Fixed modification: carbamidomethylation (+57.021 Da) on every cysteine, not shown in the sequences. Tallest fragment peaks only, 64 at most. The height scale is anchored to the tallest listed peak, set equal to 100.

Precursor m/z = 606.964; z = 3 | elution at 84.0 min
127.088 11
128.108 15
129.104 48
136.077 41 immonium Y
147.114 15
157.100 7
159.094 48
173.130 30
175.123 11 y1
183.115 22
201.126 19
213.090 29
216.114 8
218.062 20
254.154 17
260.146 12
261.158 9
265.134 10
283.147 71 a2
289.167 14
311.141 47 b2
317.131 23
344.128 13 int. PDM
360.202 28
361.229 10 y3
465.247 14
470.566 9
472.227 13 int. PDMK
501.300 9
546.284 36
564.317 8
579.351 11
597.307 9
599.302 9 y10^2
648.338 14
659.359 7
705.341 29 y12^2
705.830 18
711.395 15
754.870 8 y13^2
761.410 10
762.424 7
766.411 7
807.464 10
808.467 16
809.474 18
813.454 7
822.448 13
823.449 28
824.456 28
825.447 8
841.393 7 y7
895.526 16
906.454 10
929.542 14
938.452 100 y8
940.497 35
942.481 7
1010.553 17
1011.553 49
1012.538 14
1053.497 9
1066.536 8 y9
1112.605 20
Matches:
- FYVPDMKPSMFDVSR, probable
Modified residues: none | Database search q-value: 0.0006 | Specificity: one end was not made by the enzyme | Residues whose order the peaks leave open: F1-Y2, P4-D5, S9-D12, V13-S14

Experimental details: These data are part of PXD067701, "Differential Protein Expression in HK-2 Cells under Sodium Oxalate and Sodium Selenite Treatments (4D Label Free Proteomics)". In terms of species, the sample is from Homo sapiens. Conditions of this sample: strain: HK-2; material: cells. The peptides result from digestion with trypsin. Mass spectrometer Q Exactive, fragmentation HCD.